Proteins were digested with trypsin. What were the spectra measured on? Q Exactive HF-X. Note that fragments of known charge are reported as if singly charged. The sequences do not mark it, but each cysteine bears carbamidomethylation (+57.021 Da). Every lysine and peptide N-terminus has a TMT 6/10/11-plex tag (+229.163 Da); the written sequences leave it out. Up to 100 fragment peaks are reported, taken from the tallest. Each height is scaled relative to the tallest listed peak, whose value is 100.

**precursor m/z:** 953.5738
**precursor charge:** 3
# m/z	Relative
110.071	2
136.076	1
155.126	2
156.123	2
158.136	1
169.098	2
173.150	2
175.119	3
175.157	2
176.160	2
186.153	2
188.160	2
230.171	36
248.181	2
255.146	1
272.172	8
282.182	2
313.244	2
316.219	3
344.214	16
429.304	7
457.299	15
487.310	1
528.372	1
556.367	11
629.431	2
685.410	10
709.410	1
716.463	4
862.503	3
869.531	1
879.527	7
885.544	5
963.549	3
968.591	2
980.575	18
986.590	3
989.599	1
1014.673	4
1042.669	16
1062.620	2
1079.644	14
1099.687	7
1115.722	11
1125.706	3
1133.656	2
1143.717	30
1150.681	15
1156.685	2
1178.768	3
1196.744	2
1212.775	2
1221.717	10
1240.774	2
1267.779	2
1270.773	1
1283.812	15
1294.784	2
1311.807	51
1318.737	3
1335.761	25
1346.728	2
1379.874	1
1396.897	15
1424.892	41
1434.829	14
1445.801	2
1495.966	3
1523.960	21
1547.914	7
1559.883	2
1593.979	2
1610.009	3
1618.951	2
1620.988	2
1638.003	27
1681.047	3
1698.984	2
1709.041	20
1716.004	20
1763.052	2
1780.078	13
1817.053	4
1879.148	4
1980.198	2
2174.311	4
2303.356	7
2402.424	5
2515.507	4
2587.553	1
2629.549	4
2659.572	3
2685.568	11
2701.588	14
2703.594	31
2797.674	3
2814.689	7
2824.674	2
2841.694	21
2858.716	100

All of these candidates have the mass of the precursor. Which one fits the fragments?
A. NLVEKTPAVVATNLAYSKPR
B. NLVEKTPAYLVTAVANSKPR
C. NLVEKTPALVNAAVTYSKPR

Best fit: C

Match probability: 0.99
Ions assigned: immonium Y (136.076); internal-PA (169.098); y1 (175.119); cleaved tag (230.171); y2-17 (255.146); y2 (272.172); internal-PAL (282.182); a1 (316.219); b1 (344.214); a2 (429.304); b2 (457.299); internal-EK (487.310); a3 (528.372); b3 (556.367); y3 (629.431); b4 (685.410); y11-17^2 (709.410); y4 (716.463); y5-17 (862.503); y5 (879.527); y6-17 (963.549); y6 (980.575); a5 (1014.673); b5 (1042.669); y7-17 (1062.620); y7 (1079.644); a6 (1115.722); b6-18 (1125.706); y8-17 (1133.656); b6 (1143.717); y8 (1150.681); a7 (1212.775); y9 (1221.717); b7 (1240.774); a8 (1283.812); b8-17 (1294.784); b8 (1311.807); y10-17 (1318.737); y10 (1335.761); a9 (1396.897); b9 (1424.892); y11 (1434.829); a10 (1495.966); b10 (1523.960); y12 (1547.914); a11 (1610.009); y13 (1618.951); b11-17 (1620.988); b11 (1638.003); a12 (1681.047); y14-17 (1698.984); b12 (1709.041); y14 (1716.004); b13-17 (1763.052); b13 (1780.078); y15 (1817.053); b14 (1879.148); b15 (1980.198); y16 (2174.311); y17 (2303.356); y18 (2402.424); y19 (2515.507); b18 (2587.553); p (2858.716)